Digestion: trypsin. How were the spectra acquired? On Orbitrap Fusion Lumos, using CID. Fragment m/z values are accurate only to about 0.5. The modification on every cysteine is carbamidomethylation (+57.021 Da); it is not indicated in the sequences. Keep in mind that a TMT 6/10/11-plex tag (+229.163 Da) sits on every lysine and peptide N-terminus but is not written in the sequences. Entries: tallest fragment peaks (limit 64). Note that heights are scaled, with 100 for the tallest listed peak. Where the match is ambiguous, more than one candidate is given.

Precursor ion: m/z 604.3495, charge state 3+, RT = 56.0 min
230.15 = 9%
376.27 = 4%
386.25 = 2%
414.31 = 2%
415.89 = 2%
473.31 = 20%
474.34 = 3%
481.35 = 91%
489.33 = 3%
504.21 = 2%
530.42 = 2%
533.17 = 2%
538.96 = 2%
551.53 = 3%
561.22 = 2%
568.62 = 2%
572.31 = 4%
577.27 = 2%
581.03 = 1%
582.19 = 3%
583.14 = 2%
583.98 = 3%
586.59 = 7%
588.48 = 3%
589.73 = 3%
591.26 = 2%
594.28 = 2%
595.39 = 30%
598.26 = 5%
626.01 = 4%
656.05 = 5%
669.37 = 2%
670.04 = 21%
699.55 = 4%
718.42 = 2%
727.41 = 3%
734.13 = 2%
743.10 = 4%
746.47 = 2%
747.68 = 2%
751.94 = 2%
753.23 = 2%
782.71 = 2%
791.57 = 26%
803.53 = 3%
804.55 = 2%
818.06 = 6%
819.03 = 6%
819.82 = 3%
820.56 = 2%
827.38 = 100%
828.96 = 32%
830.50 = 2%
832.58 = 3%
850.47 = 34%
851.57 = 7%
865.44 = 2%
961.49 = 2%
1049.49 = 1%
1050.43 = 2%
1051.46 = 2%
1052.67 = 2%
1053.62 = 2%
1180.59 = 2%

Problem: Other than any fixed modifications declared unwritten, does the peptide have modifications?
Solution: No reportable modification.

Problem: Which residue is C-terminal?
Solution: K, that is, lysine.

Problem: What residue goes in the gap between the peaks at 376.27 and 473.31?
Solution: Delta = 97.04; match: proline (P) (residue mass 97.05).

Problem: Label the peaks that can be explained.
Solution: 376.27 y1, 386.25 a2, 415.89 y3++, 473.31 y2, 474.34 y2 isotope, 481.35 y4++, 538.96 y5++, 561.22 b3, 626.01 y7++, 670.04 b8++, 699.55 y8++, 718.42 b9++, 743.10 y9++, 850.47 b6, 851.57 b6 isotope

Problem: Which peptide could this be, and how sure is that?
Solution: PSFSSDMKPK
How sure: very strong, 99%

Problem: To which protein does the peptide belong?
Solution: Liver carboxylesterase 1 (CES1, P23141), residues 453 to 462.

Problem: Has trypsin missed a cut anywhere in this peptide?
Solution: No.